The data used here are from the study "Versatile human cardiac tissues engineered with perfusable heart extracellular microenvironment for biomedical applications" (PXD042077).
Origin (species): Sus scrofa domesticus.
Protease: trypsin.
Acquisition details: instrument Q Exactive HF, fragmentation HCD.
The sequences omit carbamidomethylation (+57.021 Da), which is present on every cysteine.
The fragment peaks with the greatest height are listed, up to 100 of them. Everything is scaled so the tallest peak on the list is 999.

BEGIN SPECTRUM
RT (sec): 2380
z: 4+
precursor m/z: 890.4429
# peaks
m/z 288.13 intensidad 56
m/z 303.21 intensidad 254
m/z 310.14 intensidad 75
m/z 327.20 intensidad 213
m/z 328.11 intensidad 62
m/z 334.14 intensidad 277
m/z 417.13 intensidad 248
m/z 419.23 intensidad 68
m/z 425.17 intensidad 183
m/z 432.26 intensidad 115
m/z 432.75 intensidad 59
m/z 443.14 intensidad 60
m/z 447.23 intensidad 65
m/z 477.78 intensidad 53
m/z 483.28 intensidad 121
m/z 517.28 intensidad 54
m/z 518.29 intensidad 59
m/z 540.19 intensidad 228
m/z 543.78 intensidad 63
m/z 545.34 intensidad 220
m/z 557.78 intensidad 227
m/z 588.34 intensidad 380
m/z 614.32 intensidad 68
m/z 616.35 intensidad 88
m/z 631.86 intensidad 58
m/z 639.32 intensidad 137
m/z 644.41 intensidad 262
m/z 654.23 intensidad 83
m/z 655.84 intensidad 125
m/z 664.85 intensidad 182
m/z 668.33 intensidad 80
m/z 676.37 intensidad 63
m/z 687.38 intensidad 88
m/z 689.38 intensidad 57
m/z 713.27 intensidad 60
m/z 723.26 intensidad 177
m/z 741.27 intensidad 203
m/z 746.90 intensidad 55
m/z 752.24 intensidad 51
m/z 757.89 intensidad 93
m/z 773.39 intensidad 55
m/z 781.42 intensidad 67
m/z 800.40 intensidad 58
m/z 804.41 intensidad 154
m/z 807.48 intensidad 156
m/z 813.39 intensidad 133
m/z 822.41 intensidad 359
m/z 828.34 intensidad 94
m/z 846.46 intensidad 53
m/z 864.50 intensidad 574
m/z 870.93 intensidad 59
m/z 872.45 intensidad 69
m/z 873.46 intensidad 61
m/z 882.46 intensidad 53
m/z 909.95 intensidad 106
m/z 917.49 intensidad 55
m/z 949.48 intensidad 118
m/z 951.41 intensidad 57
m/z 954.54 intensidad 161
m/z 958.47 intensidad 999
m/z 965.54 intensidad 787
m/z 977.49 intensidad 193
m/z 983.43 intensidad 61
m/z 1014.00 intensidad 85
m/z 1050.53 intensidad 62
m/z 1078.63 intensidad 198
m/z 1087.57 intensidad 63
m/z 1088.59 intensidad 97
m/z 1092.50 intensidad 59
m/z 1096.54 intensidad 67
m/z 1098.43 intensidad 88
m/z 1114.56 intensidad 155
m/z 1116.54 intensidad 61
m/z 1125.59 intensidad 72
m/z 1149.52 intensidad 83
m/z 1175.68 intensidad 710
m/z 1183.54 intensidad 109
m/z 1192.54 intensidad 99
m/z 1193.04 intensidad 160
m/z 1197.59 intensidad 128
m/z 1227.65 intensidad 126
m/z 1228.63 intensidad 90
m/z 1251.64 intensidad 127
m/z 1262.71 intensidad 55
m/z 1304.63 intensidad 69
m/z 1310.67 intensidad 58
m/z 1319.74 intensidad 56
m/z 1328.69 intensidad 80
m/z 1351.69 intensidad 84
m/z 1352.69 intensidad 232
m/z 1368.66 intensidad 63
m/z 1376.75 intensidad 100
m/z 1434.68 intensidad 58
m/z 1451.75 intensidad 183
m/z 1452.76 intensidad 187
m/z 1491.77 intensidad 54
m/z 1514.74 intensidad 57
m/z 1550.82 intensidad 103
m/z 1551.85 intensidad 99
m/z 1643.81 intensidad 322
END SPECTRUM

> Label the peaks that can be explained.
m/z 303.21: y2+
m/z 432.26: y3+
m/z 545.34: y4+
m/z 644.41: y5+
m/z 807.48: y6+
m/z 864.50: y7+
m/z 432.75: y7++
m/z 965.54: y8+
m/z 483.28: y8++
m/z 1078.63: y9+
m/z 1175.68: y10+
m/z 588.34: y10++
m/z 1262.71: y11+
m/z 631.86: y11++
m/z 1319.74: y12+
m/z 1376.75: y13+
m/z 1491.77: y14+
m/z 909.95: y17++
m/z 958.47: y18++
m/z 639.32: y18+++
m/z 334.14: b3+
m/z 447.23: b4+
m/z 676.37: b6+
m/z 977.49: b9+
m/z 1114.56: b10+
m/z 557.78: b10++
m/z 1227.65: b11+
m/z 614.32: b11++
m/z 1328.69: b12+
m/z 664.85: b12++
m/z 757.89: b13++
m/z 1643.81: b14+
m/z 822.41: b14++
m/z 870.93: b15++
m/z 1192.54: b22++
m/z 949.48: y18-H2O++
m/z 1014.00: y19-H2O++
m/z 773.39: b7-H2O+
m/z 1096.54: b10-H2O+
m/z 1310.67: b12-H2O+
m/z 655.84: b12-H2O++
m/z 813.39: b14-H2O++
m/z 1183.54: b22-H2O++
m/z 419.23: a4+
m/z 288.13: int. TW
m/z 310.14: int. PPD
m/z 328.11: int. PDD
m/z 425.17: int. PPDD
m/z 443.14: int. PDDD
m/z 540.19: int. PPDDD
m/z 1193.04: b22++ 13C

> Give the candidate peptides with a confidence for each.
* FGEITKDSVHLTWEPPDDDGGSPLTGYVIEKR [0.99]

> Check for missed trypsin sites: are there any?
Total missed: 2 (after K6 and K31).

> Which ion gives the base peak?
Ion: y18++. m/z: 958.47. Corresponds to the last 18 residues (PPDDDGGSPLTGYVIEKR), charge 2+.

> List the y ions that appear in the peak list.
y2, y3, y4, y5, y6, y7, y8, y9, y10, y11, y12, y13, y14, y17 and y18.